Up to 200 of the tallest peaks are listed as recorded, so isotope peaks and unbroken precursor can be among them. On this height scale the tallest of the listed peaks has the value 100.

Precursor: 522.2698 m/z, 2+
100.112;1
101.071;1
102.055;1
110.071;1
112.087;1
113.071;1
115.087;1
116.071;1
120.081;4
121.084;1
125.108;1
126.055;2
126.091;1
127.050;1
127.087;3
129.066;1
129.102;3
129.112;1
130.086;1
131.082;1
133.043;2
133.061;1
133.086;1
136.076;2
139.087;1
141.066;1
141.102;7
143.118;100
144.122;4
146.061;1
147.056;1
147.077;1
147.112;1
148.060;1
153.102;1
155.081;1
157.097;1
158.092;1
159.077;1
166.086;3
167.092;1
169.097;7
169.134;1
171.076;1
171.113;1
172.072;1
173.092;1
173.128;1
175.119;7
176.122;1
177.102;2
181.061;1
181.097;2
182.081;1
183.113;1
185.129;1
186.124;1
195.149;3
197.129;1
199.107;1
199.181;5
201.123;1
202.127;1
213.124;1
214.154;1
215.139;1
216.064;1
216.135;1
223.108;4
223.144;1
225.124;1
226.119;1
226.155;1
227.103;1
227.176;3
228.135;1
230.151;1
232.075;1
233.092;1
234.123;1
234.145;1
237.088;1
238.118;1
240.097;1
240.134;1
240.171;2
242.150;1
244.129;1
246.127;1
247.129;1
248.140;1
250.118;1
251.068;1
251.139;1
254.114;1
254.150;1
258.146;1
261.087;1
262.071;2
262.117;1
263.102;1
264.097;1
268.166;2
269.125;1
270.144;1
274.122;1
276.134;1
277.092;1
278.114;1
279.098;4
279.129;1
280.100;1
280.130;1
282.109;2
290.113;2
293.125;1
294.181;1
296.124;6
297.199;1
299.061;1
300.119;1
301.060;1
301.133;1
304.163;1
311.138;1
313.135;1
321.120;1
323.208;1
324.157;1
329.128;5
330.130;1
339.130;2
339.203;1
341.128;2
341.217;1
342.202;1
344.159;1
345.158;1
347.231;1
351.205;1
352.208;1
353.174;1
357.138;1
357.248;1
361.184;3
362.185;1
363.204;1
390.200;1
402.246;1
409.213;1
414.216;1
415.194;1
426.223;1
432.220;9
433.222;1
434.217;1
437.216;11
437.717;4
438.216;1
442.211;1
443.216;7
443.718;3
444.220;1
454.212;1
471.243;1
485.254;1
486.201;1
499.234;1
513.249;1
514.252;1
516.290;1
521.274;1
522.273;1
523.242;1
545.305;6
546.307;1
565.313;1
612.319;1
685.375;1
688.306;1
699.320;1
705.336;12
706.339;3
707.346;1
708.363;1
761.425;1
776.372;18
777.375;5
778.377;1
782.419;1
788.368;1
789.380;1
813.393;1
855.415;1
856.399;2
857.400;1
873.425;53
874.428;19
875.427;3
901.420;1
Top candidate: [Carbamidomethyl]-IPAC[Carbamidomethyl]IAGER
Probability correct: 0.90
Chemical formula: C43H74N14O14S; Calculated monoisotopic mass: 1042.5230 Da; Share of listed intensity explained: 71%; Backbone bonds with an ion: 8 of 8; Neutral mass: 1042.525 Da
Peak annotations:
| m/z | ion |
|---|---|
| 143.118 | a1 |
| 873.425 | y8 |
| 874.428 | y8 isotope |
| 776.372 | y7 |
| 705.336 | y6 |
| 437.216 | y8++ |
| 432.220 | y4 |
| 169.097 | internal PA |
| 175.119 | y1 |
| 141.102 | internal PA-CO |
| 545.305 | y5 |
| 329.128 | internal PAC[Carbamidomethyl] |
| 777.375 | y7 isotope |
| 144.122 | a1 isotope |
| 437.717 | y8++ isotope |
| 706.339 | y6 isotope |
| 361.184 | y3 |
| 875.427 | y8 2nd isotope |
| 240.171 | a2 |
| 268.166 | b2 |
| 133.043 | immonium C(cam) |
| 856.399 | y8-NH3 |
| 442.211 | internal PAC[Carbamidomethyl]I |
| 246.127 | internal C[Carbamidomethyl]I-CO |
| 158.092 | y1-NH3 |
| 345.158 | internal AC[Carbamidomethyl]I |
| 415.194 | y4-NH3 |
| 513.249 | internal PAC[Carbamidomethyl]IA |
| 546.307 | y5 isotope |
| 522.273 | precursor++ |
| 232.075 | internal AC[Carbamidomethyl] |
| 433.222 | y4 isotope |
| 499.234 | b4 |
| 362.185 | y3 isotope |
| 112.087 | immonium R-NH3 |
| 778.377 | y7 2nd isotope |
| 101.071 | internal AG-CO |
| 330.130 | internal PAC[Carbamidomethyl] isotope |
| 102.055 | immonium E |
| 274.122 | internal C[Carbamidomethyl]I |
| 688.306 | y6-NH3 |
| 242.150 | internal IAG |
| 176.122 | y1 isotope |
| 185.129 | internal IA |
| 339.203 | b3 |
| 304.163 | y2 |
| 707.346 | y6 2nd isotope |
| 438.216 | y8++ 2nd isotope |
| 855.415 | y8-H2O |
| 171.113 | b1 |
| 857.400 | y8-NH3 isotope |
| 129.112 | immonium R |
| 247.129 | internal C[Carbamidomethyl]I-CO isotope |
| 344.159 | y3-NH3 |
| 129.066 | internal AG |
| 612.319 | b5 |
| 514.252 | internal PAC[Carbamidomethyl]IA isotope |
| 353.174 | y6++ |

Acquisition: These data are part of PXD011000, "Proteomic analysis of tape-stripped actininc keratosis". The sample originates from Homo sapiens. The sample: material: skin stratum corneum (tape strip); clinical group: normal skin. Protease used: trypsin. Instrument and fragmentation method: Q Exactive, HCD.